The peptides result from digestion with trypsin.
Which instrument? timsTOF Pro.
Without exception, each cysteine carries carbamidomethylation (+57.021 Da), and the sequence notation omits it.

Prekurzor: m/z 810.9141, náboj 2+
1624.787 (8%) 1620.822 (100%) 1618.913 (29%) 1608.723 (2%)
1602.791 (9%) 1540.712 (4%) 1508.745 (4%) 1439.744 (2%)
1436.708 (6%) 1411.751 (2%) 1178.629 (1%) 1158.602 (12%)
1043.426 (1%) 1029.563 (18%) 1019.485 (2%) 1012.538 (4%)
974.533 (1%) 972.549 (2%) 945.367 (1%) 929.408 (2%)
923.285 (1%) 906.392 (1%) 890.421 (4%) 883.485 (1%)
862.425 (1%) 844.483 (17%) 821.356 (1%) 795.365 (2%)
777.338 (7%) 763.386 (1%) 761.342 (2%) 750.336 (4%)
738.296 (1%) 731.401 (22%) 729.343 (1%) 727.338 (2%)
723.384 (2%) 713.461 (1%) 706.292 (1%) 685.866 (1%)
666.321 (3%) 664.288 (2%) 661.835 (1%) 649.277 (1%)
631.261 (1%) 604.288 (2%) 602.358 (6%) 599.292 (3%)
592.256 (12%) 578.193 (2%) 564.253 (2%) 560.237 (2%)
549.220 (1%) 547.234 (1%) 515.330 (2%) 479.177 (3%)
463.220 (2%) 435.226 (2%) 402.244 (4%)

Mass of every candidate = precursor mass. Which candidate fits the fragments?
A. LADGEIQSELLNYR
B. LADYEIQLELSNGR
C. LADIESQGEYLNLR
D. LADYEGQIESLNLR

D fits best. Compare the matched b and y ions: 2 for A, 5 for B, 3 for C and 14 for D.

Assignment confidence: secure, 99%
Ion assignments: 1620.822: precursor | 731.401: y6 | 1029.563: y9 | 844.483: y7 | 592.256: b5 | 1158.602: y10 | 777.338: b7 | 602.358: y5 | 1436.708: y12 | 402.244: y3 | 1012.538: y9-NH3 | 890.421: b8 | 479.177: int ADYE | 972.549: y8 | 515.330: y4 | 463.220: b4 | 649.277: b6 | 862.425: a8 | 631.261: b6-H2O